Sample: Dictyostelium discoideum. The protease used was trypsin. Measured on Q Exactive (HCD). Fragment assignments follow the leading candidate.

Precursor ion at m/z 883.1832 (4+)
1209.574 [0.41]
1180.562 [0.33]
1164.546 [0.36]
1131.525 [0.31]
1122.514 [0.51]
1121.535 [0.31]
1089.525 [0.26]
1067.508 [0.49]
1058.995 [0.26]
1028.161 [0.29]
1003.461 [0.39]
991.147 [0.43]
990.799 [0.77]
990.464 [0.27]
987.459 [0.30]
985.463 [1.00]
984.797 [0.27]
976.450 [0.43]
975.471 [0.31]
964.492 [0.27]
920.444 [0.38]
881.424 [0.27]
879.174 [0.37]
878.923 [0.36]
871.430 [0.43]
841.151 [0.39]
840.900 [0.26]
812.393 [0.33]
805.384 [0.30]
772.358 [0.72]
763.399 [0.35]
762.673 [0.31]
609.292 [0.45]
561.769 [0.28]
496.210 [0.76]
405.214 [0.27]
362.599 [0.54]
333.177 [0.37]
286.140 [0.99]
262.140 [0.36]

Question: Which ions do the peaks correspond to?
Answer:
- 262.14: y2
- 286.14: b3
- 333.18: y3
- 405.21: FKE internal
- 496.21: y4
- 561.77: y9 2+
- 609.29: y5
- 772.36: y6
- 805.38: b7
- 871.43: y7
- 878.92: prec-NH3 4+
- 879.17: prec-NH3 4+ 13C
- 976.45: b9
- 985.46: y8
- 990.46: y25 3+
- 990.80: y25 3+ 13C
- 1003.46: y16 2+
- 1059.00: y17-NH3 2+
- 1067.51: y17 2+
- 1089.53: b10
- 1122.51: y9
- 1164.55: y19 2+
- 1209.57: y10

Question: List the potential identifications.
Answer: GIDFKEDGNILGHKLEYNYNSHNVYIM(+31.99)ADK
Certainty: probable, 85%
Not ruled out: none

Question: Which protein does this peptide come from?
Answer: Green fluorescent protein (GFP, P42212, Aequorea victoria), residues 127 to 156.

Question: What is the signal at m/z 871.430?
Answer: The peak at m/z 871.430 is y7: the last 7 residues (VYIMADK), charge 1+.

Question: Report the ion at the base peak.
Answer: The peak at m/z 985.463 belongs to y8, i.e. the last 8 residues (NVYIMADK), charge 1+.

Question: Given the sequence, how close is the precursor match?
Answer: Since the calculated m/z is 883.1728, the error works out to +11.8 ppm.